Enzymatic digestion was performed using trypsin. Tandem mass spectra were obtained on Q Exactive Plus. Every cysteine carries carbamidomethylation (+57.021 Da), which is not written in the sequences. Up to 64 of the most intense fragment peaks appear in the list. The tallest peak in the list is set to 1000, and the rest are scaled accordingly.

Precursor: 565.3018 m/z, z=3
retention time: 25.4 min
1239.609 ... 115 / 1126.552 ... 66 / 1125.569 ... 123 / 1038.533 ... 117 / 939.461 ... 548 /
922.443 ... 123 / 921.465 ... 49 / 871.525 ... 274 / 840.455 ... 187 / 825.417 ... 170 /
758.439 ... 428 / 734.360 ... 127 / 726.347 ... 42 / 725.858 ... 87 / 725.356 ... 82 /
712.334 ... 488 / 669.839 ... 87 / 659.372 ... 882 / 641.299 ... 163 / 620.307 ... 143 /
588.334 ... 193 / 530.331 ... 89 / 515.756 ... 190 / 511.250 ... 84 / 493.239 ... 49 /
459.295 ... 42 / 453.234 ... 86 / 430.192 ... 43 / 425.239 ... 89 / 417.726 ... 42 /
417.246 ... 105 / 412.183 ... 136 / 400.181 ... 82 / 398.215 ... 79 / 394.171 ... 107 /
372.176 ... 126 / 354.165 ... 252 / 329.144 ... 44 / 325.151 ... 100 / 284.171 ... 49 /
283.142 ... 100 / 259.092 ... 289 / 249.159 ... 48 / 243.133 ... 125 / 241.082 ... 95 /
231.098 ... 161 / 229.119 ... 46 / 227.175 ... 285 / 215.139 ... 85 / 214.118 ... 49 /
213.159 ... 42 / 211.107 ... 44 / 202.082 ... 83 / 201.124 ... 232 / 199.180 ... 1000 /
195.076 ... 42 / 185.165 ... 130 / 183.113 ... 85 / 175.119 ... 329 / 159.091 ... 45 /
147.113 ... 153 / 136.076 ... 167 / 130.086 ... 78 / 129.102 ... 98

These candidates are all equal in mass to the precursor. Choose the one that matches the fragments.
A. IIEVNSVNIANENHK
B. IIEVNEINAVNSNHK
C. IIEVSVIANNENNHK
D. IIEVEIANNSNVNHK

Select A (IIEVNSVNIANENHK).

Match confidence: 99%
Peak labels: 147.113 y1; 284.171 y2; 398.215 y3; 641.299 y5; 712.334 y6; 825.417 y7; 939.461 y8; 1038.533 y9; 1125.569 y10; 1239.609 y11; 620.307 y11 2+; 669.839 y12 2+; 734.360 y13 2+; 227.175 b2; 129.102 y1-H2O; 130.086 y1-NH3; 922.443 y8-NH3; 511.250 y9-NH3 2+; 725.356 y13-H2O 2+; 725.858 y13-NH3 2+; 199.180 a2; 201.124 int(EV-CO); 202.082 int(NS); 211.107 int(EV-H2O); 214.118 int(VN); 215.139 int(IE-CO); 229.119 int(EV); 243.133 int(IE); 430.192 int(EVNS)